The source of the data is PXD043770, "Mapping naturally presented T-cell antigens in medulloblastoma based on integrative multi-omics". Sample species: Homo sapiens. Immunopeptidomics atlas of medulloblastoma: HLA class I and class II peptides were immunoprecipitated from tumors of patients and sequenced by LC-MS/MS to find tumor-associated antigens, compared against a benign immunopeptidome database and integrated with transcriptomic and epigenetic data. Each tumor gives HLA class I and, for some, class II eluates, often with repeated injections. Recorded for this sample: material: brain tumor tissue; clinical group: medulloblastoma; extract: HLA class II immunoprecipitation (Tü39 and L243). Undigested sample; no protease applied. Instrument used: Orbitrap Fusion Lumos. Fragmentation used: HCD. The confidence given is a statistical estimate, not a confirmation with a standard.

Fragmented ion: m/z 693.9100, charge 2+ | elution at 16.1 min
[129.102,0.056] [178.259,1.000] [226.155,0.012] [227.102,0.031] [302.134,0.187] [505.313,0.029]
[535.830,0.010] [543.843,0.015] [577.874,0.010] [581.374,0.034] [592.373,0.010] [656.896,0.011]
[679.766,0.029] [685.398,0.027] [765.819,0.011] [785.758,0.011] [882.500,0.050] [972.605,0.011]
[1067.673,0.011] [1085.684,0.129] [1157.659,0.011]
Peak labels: y3+ 302.134 | b4+ 505.313 | internal-PKKNI 581.374 | prec-NH3++ 685.398 | y8+ 882.500 | b8+ 972.605 | b9-H2O+ 1067.673 | b9+ 1085.684 | y10+ 1157.659
Likeliest peptide: KTFKPKKNIPEG (0.90)
Calculated mass: 1385.8031 Da | Matched intensity: 29% | Cleavages seen: 4 of 11 | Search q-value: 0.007 | Residues the ladder does not order: K1-T2, F3-K4, P5-N8, P10-G12